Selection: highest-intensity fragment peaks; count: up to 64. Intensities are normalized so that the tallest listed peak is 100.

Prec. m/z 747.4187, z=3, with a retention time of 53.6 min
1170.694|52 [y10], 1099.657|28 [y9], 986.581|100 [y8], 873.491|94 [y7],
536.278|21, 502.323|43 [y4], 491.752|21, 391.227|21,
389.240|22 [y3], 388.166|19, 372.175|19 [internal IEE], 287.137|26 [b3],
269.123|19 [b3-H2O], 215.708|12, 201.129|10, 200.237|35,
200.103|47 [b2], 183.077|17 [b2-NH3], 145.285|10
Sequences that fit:
1) AQSIATVEQAAALIEELLLEK, 0.90
Calculated monoisotopic mass: 2239.2311 Da
Error: +1.4 ppm
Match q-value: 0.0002
Residues the ladder does not order: A1-Q2, I4-A11, E15-L17, L19-K21

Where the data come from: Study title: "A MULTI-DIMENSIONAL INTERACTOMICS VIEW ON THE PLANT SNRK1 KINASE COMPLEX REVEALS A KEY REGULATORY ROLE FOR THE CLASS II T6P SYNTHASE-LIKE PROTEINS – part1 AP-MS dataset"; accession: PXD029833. Sample organism: Arabidopsis thaliana. Digest: trypsin.